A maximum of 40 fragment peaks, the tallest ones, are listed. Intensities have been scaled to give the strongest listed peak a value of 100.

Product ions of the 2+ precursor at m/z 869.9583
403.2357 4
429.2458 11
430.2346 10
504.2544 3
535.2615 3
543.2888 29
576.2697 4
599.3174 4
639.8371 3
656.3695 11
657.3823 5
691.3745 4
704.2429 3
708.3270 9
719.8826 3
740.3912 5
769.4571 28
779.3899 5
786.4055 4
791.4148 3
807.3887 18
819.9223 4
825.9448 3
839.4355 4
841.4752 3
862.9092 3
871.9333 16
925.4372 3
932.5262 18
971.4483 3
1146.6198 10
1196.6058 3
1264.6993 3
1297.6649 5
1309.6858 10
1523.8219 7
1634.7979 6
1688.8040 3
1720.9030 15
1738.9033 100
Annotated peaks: {"429.2458": "y4", "543.2888": "y5", "656.3695": "y6", "769.4571": "y7", "932.5262": "y8", "1146.6198": "y10", "1309.6858": "y11", "1523.8219": "y12", "430.2346": "b4", "708.3270": "b6", "807.3887": "b7", "1196.6058": "b10", "576.2697": "b5-NH3", "779.3899": "a7", "1738.9033": "prec"}
Top candidate: SAGK(hib)YDVYLINPQGK (fairly confident, 90%)
PTMs: hydroxyisobutyrylation on K4
Chemical formula: C79H123N19O25
Matched intensity: 70%
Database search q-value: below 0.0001
Species: Mus musculus
Observed mass: 1737.902 Da
Order taken from the database: S1-G3, P12-K15

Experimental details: Species of origin: Mus musculus. Sample conditions: material: kidney. Protease for the digest: trypsin. The spectra were recorded on timsTOF Pro. Fragments with a clear isotope pattern were recalculated as singly charged ions.